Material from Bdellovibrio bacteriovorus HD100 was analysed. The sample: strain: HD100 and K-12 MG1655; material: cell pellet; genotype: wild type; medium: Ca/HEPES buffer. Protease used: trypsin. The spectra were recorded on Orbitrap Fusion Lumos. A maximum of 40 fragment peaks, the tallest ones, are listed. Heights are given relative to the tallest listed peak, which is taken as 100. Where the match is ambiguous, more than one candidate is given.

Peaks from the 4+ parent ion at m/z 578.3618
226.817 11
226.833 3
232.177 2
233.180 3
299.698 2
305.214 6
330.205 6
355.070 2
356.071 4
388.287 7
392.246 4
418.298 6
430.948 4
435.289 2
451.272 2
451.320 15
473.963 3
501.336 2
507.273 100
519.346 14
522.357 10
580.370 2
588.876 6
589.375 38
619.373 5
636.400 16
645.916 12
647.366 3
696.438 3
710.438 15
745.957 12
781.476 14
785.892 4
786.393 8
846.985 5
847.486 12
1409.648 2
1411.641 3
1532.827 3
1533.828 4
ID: [TMTpro]-ITPEK[TMTpro]LEAAINAK[TMTpro], 0.99
Backbone bonds with an ion: 10 of 12
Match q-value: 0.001
Protein match: Aspartate aminotransferase (aspC, Q6MQ59)
Organism: Bdellovibrio bacteriovorus
Stretches of unproven order: P3-K5
Assignments:
intact tag: 305.214
b1: 418.298
y1: 451.320
b2-H2O: 501.336
b2: 519.346
y2: 522.357
b5-H2O++: 580.370
b5++: 589.375
y3-NH3: 619.373
y3: 636.400
b6++: 645.916
b7++: 710.438
b8++: 745.957
b9++: 781.476